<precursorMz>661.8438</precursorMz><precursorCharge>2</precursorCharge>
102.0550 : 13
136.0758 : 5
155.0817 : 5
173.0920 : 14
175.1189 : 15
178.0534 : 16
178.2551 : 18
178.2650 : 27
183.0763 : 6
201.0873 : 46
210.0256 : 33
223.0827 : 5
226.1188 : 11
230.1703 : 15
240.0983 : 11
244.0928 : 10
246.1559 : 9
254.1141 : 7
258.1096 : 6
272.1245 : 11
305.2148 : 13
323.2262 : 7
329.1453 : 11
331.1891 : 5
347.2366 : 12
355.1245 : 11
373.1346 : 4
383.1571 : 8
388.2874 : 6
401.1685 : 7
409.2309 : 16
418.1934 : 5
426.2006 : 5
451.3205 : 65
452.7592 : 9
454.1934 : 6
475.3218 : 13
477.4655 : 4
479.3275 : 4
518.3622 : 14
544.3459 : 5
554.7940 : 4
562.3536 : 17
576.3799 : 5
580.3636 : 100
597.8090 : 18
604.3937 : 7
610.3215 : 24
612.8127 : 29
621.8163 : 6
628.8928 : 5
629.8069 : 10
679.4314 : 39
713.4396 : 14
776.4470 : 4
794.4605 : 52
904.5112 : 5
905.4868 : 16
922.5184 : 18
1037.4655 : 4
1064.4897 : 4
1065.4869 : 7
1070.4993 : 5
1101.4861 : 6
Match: EAAEQDVEK[TMTpro] - 99%
Modifications: a TMTpro tag on K9
Molecular formula: C49[13C]7H92N12[15N]2O22
Error: +3.3 ppm
Bonds covered: 7 of 8
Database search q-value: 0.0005
Protein match: Large ribosomal subunit protein eL13 (Rpl13, P47963)
Protein positions: 201-209
Taxon: Mus musculus
Fragment matches:
a1: 102.0550
a2: 173.0920
b2-H2O: 183.0763
b2: 201.0873
internal EQ-H2O: 240.0983
internal QD: 244.0928
b3-H2O: 254.1141
internal EQ: 258.1096
b3: 272.1245
whole tag: 305.2148
internal AEQ: 329.1453
internal EQD-H2O: 355.1245
internal EQD: 373.1346
b4-H2O: 383.1571
b4: 401.1685
y1: 451.3205
y5-H2O²⁺: 452.7592
y2-H2O: 562.3536
y2: 580.3636
y3: 679.4314
y4-H2O: 776.4470
y4: 794.4605
y5-H2O: 904.5112
y5-NH3: 905.4868
y5: 922.5184

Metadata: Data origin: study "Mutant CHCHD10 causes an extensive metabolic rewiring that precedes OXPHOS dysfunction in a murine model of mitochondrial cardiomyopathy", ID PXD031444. Source species: Mus musculus. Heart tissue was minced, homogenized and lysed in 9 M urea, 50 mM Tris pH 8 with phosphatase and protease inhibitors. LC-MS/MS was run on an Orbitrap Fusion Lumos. Digested with trypsin. The instrument was Orbitrap Fusion Lumos, and the fragmentation method was HCD.